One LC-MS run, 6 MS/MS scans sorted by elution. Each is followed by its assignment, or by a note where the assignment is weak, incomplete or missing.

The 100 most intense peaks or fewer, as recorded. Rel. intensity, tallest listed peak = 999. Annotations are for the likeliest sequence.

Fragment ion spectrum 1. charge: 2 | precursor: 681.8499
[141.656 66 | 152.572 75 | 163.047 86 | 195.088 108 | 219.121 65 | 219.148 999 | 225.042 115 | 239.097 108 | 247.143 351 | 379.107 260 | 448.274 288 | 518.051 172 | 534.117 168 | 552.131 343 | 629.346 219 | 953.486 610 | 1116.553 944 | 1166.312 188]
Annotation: 219.148 is a2, 1116.553 is y10, 953.486 is y9, 247.143 is b2, 448.274 is y4
First choice: VFYGSDFVTVTK
ID confidence: probable
Modified residues: none; Monoisotopic mass: 1361.6867 Da; Explained intensity: 62%; Bond coverage: 3 of 11; Precursor neutral mass: 1361.685 Da

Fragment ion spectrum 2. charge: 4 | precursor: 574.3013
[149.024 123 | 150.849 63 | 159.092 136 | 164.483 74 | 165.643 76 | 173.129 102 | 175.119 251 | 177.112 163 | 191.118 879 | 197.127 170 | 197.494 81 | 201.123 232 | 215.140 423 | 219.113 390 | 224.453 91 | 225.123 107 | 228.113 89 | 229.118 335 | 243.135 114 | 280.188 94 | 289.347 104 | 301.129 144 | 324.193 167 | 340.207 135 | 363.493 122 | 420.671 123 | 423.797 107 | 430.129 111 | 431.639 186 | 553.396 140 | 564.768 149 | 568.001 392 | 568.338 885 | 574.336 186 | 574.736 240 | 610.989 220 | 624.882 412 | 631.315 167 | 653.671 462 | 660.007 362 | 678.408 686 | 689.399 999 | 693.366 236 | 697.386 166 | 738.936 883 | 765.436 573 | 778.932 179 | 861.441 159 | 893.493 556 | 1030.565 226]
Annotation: 191.118 is a2, 678.408 is y6, 765.436 is y7, 893.493 is y8, 219.113 is b2, 175.119 is y1, 1030.565 is y9, 778.932 is y13²⁺, 697.386 is y12²⁺
First choice: AFVEQYYHILHQSPGLVHR
ID confidence: probable
Modified residues: none; Monoisotopic mass: 2293.1756 Da; Explained intensity: 29%; Bond coverage: 8 of 18; Precursor neutral mass: 2293.176 Da

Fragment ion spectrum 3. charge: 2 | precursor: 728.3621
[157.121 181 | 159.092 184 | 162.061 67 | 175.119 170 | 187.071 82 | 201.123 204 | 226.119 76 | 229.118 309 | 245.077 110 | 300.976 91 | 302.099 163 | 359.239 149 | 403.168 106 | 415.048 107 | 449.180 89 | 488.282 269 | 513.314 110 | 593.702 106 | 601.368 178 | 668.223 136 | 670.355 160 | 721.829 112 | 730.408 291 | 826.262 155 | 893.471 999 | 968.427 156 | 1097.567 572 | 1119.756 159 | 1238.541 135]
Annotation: none made
First choice: no peptide assigned
Precursor neutral mass: 1454.710 Da

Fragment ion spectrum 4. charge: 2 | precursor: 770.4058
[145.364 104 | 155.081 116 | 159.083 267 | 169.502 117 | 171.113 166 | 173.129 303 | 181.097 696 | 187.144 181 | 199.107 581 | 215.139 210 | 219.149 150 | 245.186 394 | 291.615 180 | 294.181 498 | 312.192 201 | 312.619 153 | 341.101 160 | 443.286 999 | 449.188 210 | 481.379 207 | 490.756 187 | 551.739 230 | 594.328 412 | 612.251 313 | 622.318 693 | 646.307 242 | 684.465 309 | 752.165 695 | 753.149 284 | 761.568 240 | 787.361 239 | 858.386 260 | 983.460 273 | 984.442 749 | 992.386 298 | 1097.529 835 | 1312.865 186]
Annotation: none made
First choice: no confident match
Precursor neutral mass: 1538.797 Da

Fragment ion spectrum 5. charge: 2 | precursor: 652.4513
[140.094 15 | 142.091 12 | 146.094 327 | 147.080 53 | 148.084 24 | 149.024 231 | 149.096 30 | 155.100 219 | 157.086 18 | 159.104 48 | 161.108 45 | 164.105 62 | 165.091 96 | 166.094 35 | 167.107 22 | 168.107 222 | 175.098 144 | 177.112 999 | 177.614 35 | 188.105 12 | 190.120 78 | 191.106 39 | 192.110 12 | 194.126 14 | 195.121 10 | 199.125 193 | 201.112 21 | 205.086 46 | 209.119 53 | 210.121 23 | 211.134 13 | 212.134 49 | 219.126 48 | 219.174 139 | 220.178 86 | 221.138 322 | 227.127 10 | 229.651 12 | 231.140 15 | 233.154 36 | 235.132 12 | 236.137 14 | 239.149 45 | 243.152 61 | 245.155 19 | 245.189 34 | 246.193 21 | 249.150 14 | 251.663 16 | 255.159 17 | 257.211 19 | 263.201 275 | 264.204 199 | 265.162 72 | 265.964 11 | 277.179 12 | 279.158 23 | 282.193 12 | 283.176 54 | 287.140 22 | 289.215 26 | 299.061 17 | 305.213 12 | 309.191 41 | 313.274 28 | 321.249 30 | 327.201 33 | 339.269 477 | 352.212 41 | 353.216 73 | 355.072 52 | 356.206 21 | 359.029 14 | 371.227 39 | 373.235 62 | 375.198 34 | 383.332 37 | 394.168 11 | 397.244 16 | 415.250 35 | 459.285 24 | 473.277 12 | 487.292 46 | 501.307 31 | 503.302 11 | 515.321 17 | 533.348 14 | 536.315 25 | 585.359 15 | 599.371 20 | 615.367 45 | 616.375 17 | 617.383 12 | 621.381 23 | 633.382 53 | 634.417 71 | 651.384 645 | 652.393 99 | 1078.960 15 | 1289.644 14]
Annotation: none made
First choice: no confident match
Precursor neutral mass: 1302.888 Da

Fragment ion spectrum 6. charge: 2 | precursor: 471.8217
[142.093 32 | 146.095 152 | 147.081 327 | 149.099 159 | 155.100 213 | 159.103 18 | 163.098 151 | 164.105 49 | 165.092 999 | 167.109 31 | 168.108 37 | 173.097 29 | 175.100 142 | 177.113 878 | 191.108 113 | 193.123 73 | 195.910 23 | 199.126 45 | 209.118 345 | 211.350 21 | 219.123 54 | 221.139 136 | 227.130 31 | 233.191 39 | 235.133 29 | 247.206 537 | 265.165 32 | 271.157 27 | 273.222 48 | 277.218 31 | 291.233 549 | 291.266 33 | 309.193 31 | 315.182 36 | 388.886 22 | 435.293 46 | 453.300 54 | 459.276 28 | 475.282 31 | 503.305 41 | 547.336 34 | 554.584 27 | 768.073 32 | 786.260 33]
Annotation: none made
First choice: no confident match
Precursor neutral mass: 941.629 Da

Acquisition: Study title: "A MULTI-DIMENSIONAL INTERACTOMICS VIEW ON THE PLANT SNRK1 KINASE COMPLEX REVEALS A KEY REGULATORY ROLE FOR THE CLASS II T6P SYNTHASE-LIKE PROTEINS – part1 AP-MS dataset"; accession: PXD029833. Sample from Arabidopsis thaliana. Digested with trypsin.